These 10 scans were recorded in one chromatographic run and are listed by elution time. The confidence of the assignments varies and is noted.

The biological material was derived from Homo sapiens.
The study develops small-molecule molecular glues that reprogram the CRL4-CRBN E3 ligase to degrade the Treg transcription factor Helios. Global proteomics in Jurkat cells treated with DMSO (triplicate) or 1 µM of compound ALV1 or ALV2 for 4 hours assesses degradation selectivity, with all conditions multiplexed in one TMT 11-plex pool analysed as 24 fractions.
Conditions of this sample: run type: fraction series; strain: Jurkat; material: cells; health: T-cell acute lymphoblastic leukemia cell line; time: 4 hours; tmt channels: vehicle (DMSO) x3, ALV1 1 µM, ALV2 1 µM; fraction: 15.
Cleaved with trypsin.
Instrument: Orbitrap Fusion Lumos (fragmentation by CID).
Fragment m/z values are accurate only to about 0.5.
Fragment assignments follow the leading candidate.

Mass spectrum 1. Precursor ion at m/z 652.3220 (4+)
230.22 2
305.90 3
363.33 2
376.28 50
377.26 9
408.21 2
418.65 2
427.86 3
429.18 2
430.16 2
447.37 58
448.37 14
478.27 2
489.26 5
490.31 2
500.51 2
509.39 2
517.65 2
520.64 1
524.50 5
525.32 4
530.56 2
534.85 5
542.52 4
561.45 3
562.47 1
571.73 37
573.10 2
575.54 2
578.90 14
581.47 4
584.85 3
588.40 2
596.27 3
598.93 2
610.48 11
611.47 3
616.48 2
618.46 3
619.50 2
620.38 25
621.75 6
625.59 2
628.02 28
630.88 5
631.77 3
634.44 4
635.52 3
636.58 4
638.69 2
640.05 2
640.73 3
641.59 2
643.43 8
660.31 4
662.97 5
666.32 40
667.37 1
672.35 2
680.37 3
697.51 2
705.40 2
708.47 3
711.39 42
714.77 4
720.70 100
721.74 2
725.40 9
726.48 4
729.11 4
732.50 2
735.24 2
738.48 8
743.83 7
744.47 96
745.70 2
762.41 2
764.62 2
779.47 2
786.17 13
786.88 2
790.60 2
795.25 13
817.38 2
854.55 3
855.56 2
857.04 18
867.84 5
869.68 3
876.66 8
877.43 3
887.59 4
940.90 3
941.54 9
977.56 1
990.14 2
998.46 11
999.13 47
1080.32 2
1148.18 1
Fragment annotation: 376.28 -> y_1, 447.37 -> y_2, 610.48 -> y_3, 725.40 -> y_4, 854.55 -> y_5, 999.13 -> y_14(2+), 662.97 -> b_9(2+), 744.47 -> b_10(2+), 795.25 -> b_11(2+), 876.66 -> b_12(2+), 628.02 -> b_13(3+), 998.46 -> b_14(2+), 720.70 -> b_15(3+), 705.40 -> b_4-18, 786.17 -> b_11-18(2+), 666.32 -> b_14(3+) or y_14(3+), 377.26 -> y_1+i, 448.37 -> y_2+i, 611.47 -> y_3+i, 726.48 -> y_4+i, 855.56 -> y_5+i
Best match: (+229.16)-IHENHDSVYYTYEDYAK(+229.16) as its M+1 isotope
Certainty: 0.99
Modifications: a TMT 6/10/11-plex tag on the N-terminus and a TMT 6/10/11-plex tag on K17
Cleavages seen: 9 of 16
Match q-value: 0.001
Stretches of unproven order: I1-E3, N4-Y9

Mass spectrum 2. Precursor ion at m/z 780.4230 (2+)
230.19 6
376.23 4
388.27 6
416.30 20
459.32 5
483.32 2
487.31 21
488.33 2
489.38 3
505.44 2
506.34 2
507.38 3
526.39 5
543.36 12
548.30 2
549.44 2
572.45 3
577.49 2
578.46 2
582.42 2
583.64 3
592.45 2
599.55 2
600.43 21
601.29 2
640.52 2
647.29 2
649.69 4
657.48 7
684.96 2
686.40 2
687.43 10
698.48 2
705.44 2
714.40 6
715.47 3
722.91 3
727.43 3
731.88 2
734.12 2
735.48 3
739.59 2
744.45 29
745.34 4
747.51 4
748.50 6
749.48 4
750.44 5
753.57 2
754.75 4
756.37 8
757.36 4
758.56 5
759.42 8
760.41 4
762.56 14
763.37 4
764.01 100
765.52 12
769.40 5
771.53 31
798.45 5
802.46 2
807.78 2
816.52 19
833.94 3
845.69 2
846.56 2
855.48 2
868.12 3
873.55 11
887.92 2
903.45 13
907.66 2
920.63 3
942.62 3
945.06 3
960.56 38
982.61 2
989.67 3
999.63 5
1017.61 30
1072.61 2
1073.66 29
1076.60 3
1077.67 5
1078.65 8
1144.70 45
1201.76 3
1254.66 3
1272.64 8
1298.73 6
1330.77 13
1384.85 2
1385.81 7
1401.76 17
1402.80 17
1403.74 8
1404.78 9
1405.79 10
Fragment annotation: 543.36 -> y_5, 657.48 -> y_6, 744.45 -> y_7, 873.55 -> y_8, 960.56 -> y_9, 1073.66 -> y_10, 1144.70 -> y_11, 416.30 -> b_1, 487.31 -> b_2, 600.43 -> b_3, 687.43 -> b_4, 816.52 -> b_5, 903.45 -> b_6, 1017.61 -> b_7, 1201.76 -> b_9, 1272.64 -> b_10, 1385.81 -> b_11, 526.39 -> y_5-17, 727.43 -> y_7-17, 855.48 -> y_8-18, 582.42 -> b_3-18, 798.45 -> b_5-18, 999.63 -> b_7-18, 1254.66 -> b_10-18, 388.27 -> a_1, 459.32 -> a_2, 572.45 -> a_3, 771.53 -> precursor-18(2+), 488.33 -> b_2+i, 601.29 -> b_3+i, 745.34 -> y_7+i
Best match: (+229.16)-WALSQ(+0.98)SNPSALR
Certainty: 0.99
Modifications: a TMT 6/10/11-plex tag on the N-terminus and deamidation on Q5
Precursor mass error: +0.5 ppm
Cleavages seen: 10 of 11
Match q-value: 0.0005
Stretches of unproven order: P8-S9

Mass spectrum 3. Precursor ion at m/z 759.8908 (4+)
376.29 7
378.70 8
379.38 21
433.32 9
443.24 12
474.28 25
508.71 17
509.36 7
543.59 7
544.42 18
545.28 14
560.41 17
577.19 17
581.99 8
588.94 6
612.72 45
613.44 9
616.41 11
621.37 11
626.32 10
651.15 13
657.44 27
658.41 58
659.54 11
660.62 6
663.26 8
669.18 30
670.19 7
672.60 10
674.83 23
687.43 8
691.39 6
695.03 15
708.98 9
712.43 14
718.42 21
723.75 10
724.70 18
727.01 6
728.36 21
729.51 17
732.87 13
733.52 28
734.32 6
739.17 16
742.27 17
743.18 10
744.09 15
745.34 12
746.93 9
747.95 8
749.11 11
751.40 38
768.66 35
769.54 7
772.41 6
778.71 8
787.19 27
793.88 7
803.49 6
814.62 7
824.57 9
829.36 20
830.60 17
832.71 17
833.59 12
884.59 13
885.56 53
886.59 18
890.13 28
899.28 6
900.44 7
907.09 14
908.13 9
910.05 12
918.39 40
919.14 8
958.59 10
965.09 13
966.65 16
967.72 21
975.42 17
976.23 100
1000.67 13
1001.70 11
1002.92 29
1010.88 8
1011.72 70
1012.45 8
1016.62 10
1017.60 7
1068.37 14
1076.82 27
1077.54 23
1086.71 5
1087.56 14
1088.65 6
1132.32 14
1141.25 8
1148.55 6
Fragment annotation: 376.29 -> y_1, 768.66 -> y_12(2+), 832.71 -> y_13(2+), 918.39 -> y_15(2+), 1076.82 -> y_18(2+), 793.88 -> y_20(3+), 474.28 -> b_2, 658.41 -> b_4, 885.56 -> b_6, 1016.62 -> b_7, 1087.56 -> b_8, 751.40 -> b_12(2+), 787.19 -> b_13(2+), 612.72 -> y_15(3+) or y_9(2+), 659.54 -> b_4+i, 886.59 -> b_6+i, 1017.60 -> b_7+i, 1088.65 -> b_8+i
Best match: (+229.16)-EN(+0.98)ALVQMADGNQAQLAMSHLNGHK(+229.16)
Certainty: 0.95
Modifications: a TMT 6/10/11-plex tag on the N-terminus, deamidation on N2 and a TMT 6/10/11-plex tag on K24
Precursor mass error: +0.6 ppm
Cleavages seen: 10 of 23
Stretches of unproven order: E1-N2, A3-L4, V5-Q6, G10-N11, Q14-H23

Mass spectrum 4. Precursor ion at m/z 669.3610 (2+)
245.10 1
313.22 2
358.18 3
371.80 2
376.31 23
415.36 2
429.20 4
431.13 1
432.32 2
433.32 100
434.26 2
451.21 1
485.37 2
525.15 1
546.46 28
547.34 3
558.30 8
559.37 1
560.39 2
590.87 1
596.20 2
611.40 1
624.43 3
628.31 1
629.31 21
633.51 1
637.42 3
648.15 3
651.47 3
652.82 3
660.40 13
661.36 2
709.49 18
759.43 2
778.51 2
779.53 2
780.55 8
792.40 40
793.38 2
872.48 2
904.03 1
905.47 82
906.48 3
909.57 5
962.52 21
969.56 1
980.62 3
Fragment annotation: 558.30 -> y_5, 629.31 -> y_6, 980.62 -> y_9, 358.18 -> b_2, 415.36 -> b_3, 596.20 -> b_4, 709.49 -> b_5, 780.55 -> b_6, 611.40 -> b_5-98, 962.52 -> b_8-17 or y_9-18, 660.40 -> precursor-18(2+), 559.37 -> y_5+i
Best match: (+229.16)-GAGT(+79.97)LAAQALR
Certainty: 0.95
Modifications: a TMT 6/10/11-plex tag on the N-terminus and phosphorylation on T4
Precursor mass error: +0.6 ppm
Cleavages seen: 5 of 10
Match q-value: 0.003
Stretches of unproven order: G1-A2, A7-R11

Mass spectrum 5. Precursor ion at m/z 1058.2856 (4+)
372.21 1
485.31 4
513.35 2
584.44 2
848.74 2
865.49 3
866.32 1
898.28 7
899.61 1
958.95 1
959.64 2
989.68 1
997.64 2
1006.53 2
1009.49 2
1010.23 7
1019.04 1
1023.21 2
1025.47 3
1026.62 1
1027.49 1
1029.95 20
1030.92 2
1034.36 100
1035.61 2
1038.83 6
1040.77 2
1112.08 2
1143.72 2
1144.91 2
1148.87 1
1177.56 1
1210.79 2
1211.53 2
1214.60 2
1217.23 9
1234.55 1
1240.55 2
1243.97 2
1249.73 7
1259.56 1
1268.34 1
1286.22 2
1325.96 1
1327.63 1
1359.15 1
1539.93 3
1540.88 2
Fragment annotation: 1217.23 -> y_31(3+), 1249.73 -> y_32(3+), 485.31 -> b_3, 1038.83 -> b_8, 1539.93 -> b_12, 1006.53 -> b_25(3+), 865.49 -> y_23-98(3+), 1286.22 -> b_22-98(2+), 997.64 -> b_26-98(3+), 1035.61 -> b_27-98(3+), 1029.95 -> y_8 or b_26(3+), 1540.88 -> b_12+i
Best match: (+229.16)-AAIPPPVYEEQDRPRS(+79.97)PTGPSNSFLANMGGTVAHK(+229.16)
Certainty: 0.75

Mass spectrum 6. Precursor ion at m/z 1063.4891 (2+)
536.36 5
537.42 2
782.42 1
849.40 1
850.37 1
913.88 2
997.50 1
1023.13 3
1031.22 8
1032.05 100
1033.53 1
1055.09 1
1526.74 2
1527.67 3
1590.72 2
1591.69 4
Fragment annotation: 536.36 -> y_2, 782.42 -> y_4, 849.40 -> b_6, 537.42 -> y_2+i
Best match: (+229.16)-MAC(+57.02)GAEFSM(+15.99)IMDC(+57.02)K(+229.16) as its M+1 isotope
Certainty: 0.50
Next best: (+229.16)-M(+15.99)AC(+57.02)GAEFSMIMDC(+57.02)K(+229.16) as its M+1 isotope (confidence 0.05)

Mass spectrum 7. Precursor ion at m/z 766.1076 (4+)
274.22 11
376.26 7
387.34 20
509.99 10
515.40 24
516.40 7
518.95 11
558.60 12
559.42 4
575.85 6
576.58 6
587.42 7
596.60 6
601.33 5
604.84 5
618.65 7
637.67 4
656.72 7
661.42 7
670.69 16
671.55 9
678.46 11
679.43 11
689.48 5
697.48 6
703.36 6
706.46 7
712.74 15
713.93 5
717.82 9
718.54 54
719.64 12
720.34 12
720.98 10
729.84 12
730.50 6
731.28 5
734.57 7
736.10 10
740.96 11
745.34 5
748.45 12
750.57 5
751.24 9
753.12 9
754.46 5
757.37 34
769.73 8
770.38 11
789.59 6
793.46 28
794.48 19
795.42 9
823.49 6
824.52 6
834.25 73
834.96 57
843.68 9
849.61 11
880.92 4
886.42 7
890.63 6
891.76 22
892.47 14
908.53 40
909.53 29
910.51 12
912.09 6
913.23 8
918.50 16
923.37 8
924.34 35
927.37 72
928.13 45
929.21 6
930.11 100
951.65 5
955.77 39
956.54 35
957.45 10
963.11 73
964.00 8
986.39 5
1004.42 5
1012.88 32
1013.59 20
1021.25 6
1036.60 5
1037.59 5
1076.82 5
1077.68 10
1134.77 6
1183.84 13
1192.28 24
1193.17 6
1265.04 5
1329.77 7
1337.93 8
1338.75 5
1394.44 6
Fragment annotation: 274.22 -> y_2, 387.34 -> y_3, 515.40 -> y_4, 678.46 -> y_5, 793.46 -> y_6, 908.53 -> y_7, 1036.60 -> y_8, 518.95 -> y_8(2+), 575.85 -> y_9(2+), 697.48 -> y_11(2+), 823.49 -> b_4, 986.39 -> b_5, 670.69 -> b_8(2+), 769.73 -> b_10(2+), 834.25 -> b_11(2+), 927.37 -> b_12(2+), 955.77 -> b_13(2+), 1012.88 -> b_14(2+), 1076.82 -> b_15(2+), 753.12 -> y_12-18(2+), 516.40 -> y_4+i, 909.53 -> y_7+i
Best match: (+229.16)-EYWDYESHVVEWGNQDDYQLVR as its M+2 isotope
Certainty: 0.95
Modifications: a TMT 6/10/11-plex tag on the N-terminus
Cleavages seen: 14 of 21
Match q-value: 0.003
Stretches of unproven order: E1-D4, E6-H8, V21-R22

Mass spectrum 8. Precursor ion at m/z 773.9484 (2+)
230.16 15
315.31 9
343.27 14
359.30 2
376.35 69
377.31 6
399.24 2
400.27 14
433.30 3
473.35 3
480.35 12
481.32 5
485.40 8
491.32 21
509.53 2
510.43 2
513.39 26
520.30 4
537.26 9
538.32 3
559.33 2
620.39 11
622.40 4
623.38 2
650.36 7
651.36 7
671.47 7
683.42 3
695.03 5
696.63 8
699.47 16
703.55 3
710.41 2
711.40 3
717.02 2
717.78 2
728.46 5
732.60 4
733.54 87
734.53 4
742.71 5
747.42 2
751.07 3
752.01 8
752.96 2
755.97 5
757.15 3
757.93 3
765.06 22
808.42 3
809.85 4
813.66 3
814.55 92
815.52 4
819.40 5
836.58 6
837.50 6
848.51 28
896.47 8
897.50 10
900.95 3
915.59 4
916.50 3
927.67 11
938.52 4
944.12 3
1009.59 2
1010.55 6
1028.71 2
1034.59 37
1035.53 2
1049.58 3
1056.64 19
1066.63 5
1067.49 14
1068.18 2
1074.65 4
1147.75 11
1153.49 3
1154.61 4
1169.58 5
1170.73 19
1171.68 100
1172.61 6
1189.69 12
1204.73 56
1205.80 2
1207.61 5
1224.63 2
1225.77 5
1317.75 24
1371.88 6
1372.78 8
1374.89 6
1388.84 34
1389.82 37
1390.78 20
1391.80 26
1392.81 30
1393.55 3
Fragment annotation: 376.35 -> y_1, 491.32 -> y_2, 620.39 -> y_3, 733.54 -> y_4, 848.51 -> y_5, 1034.59 -> y_6, 1147.75 -> y_7, 1204.73 -> y_8, 343.27 -> b_1, 400.27 -> b_2, 513.39 -> b_3, 699.47 -> b_4, 814.55 -> b_5, 927.67 -> b_6, 1056.64 -> b_7, 1171.68 -> b_8, 359.30 -> y_1-17, 473.35 -> y_2-18, 315.31 -> a_1, 485.40 -> a_3, 671.47 -> a_4, 765.06 -> precursor-18(2+), 377.31 -> y_1+i, 734.53 -> y_4+i, 815.52 -> b_5+i, 1035.53 -> y_6+i, 1172.61 -> b_8+i, 1205.80 -> y_8+i
Best match: (+229.16)-IGLWDLEDK(+229.16)
Certainty: 0.99
Modifications: a TMT 6/10/11-plex tag on the N-terminus and a TMT 6/10/11-plex tag on K9
Precursor mass error: +0.9 ppm
Cleavages seen: 8 of 8
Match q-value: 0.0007
Stretches of unproven order: none

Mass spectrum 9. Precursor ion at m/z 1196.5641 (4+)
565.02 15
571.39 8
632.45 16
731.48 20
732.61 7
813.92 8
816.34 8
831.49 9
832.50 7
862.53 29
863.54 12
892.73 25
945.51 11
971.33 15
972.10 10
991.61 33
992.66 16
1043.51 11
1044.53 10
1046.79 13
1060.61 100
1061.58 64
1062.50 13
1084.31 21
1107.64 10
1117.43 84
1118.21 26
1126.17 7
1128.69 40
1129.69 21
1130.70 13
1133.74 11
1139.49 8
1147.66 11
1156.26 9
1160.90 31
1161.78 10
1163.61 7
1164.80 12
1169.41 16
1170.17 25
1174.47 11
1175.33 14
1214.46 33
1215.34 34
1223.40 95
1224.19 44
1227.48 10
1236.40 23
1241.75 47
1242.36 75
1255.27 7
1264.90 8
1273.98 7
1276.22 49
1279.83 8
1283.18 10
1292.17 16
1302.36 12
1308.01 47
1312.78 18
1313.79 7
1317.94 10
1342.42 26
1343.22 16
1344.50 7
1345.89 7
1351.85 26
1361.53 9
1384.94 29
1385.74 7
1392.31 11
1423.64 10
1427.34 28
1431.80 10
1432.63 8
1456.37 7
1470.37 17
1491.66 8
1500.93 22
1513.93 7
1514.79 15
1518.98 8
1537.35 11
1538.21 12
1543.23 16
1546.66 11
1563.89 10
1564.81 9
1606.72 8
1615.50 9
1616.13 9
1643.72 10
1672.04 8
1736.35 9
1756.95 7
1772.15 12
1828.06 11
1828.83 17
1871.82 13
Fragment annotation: 632.45 -> y_3, 731.48 -> y_4, 862.53 -> y_5, 991.61 -> y_6, 1128.69 -> y_7, 565.02 -> y_7(2+), 1241.75 -> y_8, 1312.78 -> y_9, 892.73 -> y_13(2+), 1117.43 -> y_17(2+), 1223.40 -> y_19(2+), 1342.42 -> y_21(2+), 1456.37 -> y_23(2+), 1513.93 -> y_24(2+), 571.39 -> b_3, 831.49 -> b_5, 945.51 -> b_6, 1060.61 -> b_7, 1514.79 -> b_11, 1643.72 -> b_12, 1756.95 -> b_13, 1871.82 -> b_14, 1615.50 -> b_26(2+), 1672.04 -> b_27(2+), 1828.06 -> b_30(2+), 1264.90 -> b_31(3+), 1308.01 -> b_32(3+), 1427.34 -> b_35(3+), 1043.51 -> b_7-17, 732.61 -> y_4+i, 863.54 -> y_5+i, 992.66 -> y_6+i, 1061.58 -> b_7+i, 1129.69 -> y_7+i, 1313.79 -> y_9+i
Best match: (+229.16)-NLNMENDPNNEEIDEVTHPN(+0.98)GNYDTELQALHEMVQQK(+229.16) as its M+1 isotope
Certainty: 0.75
Next best: (+229.16)-NLNMENDPNNEEIDEVTHPNGN(+0.98)YDTELQALHEMVQQK(+229.16) as its M+1 isotope (confidence 0.15)

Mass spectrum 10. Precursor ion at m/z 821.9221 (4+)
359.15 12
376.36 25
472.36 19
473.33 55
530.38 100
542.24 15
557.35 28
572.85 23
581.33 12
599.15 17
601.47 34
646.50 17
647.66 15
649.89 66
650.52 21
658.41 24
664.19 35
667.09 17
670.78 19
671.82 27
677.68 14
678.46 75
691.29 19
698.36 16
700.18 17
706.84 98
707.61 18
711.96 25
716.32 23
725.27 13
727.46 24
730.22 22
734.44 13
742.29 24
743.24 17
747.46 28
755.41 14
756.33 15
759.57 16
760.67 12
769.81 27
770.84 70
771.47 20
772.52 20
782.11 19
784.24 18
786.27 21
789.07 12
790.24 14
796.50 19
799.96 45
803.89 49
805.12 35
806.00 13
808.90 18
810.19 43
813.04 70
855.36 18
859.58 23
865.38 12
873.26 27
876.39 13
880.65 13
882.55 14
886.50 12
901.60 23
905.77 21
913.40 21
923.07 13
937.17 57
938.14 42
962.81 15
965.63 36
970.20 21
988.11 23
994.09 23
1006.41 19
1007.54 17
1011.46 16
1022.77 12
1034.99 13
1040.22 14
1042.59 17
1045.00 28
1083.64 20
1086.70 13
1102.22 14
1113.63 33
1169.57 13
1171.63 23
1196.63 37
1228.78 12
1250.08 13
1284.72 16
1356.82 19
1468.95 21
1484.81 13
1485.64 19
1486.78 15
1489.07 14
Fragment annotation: 376.36 -> y_1, 473.33 -> y_2, 530.38 -> y_3, 658.41 -> y_4, 601.47 -> y_11(2+), 649.89 -> y_12(2+), 678.46 -> y_13(2+), 706.84 -> y_14(2+), 770.84 -> y_16(2+), 1045.00 -> y_21(2+), 1083.64 -> b_9, 1196.63 -> b_10, 901.60 -> b_16(2+), 937.17 -> b_17(2+), 965.63 -> b_18(2+), 994.09 -> b_19(2+), 1042.59 -> b_20(2+), 1250.08 -> b_25(2+), 581.33 -> b_5-18, 855.36 -> b_7-18, 742.29 -> b_6-17 or y_15(2+), 873.26 -> b_7 or b_15(2+)
Best match: ELEQVC(+57.02)NPIISGLYQGAGGPGPGGFGAQGPK(+229.16)
Certainty: 0.99
Modifications: carbamidomethylation on C6 and a TMT 6/10/11-plex tag on K31
Precursor mass error: +2.9 ppm
Cleavages seen: 13 of 30
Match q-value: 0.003
Stretches of unproven order: E1-I9, S11-Q15, G21-F25, G26-A27